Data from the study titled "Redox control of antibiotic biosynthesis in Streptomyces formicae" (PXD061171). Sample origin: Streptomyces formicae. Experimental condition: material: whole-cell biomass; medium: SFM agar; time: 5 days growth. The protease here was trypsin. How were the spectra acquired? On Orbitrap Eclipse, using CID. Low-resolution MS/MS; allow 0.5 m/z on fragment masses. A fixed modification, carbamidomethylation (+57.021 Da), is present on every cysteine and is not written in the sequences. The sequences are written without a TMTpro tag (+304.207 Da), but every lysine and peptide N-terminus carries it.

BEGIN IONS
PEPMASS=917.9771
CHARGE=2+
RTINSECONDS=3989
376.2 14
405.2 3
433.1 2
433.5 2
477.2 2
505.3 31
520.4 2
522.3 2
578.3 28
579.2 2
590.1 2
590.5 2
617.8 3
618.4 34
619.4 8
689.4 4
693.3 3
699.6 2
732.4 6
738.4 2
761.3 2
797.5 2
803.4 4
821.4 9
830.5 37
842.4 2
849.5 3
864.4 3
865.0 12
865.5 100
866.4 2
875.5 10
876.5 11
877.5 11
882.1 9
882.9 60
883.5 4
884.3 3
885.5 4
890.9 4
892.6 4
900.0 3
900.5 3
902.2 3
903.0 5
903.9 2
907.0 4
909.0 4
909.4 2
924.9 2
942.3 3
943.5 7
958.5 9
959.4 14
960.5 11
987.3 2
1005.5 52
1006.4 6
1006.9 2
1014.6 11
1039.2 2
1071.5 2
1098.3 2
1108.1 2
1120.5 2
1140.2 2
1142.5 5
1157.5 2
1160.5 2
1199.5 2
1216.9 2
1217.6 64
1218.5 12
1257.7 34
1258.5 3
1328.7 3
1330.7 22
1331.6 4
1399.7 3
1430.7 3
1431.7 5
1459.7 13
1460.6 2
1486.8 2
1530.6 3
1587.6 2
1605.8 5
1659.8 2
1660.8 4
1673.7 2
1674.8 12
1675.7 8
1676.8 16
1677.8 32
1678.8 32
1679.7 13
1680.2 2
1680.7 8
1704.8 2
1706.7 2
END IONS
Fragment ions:
578.3 → y6
693.3 → y7 +D
821.4 → y9 +GA
892.6 → y10 +A
1005.5 → y11 +L
1120.5 → y12 +D
1217.6 → y13 +P
1330.7 → y14 +L
1459.7 → y15 +E
376.2 → b1 +A
505.3 → b2 +E
618.4 → b3 +L
830.5 → b5 +PD
943.5 → b6 +L
1014.6 → b7 +A
1071.5 → b8 +G
1257.7 → b10 +AD
1328.7 → b11 +A
1399.7 → b12 +A
1486.8 → b13 +S
1660.8 → b15 +SS
803.4 → y9-H2O
1199.5 → y13-H2O
590.5 → a3
909.0 → precursor-H2O++
579.2 → y6 isotope
619.4 → b3 isotope
1006.4 → y11 isotope
1218.5 → y13 isotope
1258.5 → b10 isotope
1331.6 → y14 isotope
1460.6 → y15 isotope
Leading candidate: AELPDLAGADAASSSR
Match probability: 0.99
Other candidates: n/a
Mods: only the fixed ones | Mass error: +0.2 ppm | Intensity explained: 46% | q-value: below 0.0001 | From protein: Putative secreted protein (KY5_2120c, A0A291Q6G3) | Protein's organism: Streptomyces formicae | Order taken from the database: none